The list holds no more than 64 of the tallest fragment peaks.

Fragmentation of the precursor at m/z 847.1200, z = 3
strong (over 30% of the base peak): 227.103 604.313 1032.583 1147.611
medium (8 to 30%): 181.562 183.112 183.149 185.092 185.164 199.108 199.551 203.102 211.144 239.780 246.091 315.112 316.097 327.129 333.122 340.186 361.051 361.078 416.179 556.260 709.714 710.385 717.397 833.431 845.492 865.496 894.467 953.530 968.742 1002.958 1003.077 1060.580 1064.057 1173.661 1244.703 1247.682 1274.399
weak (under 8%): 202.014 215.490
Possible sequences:
  TTPLPELSEQAQALSQKLPASAMK 90%
Modifications: none | Formula: C110H187N29O37S | Calculated monoisotopic mass: 2538.3363 Da | Mass error: +0.7 ppm | Explained intensity: 30% | Bond coverage: 9 of 23 | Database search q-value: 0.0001 | From protein: Carbamoyl-phosphate synthase, large subunit (carB2, Q8KC34) | Neutral mass: 2538.338 Da
Ion assignments:
185.092  b_2-H2O
203.102  b_2
340.186  int(LPE)
416.179  int(SEQA)
556.260  int(PELSE)
604.313  y_6
717.397  y_7
845.492  y_8
894.467  y_17^2
1060.580  y_10
1064.057  y_20^2
1173.661  y_11
1244.703  y_12

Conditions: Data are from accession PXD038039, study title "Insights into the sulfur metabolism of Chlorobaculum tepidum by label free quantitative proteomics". Sample: Chlorobaculum tepidum TLS. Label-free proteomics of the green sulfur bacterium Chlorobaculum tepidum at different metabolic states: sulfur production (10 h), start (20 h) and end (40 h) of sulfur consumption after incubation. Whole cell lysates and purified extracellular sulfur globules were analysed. Sample conditions: material: whole cell lysate; time: 40 hours post incubation. The peptides come from proteins digested with trypsin. Fragmented by HCD.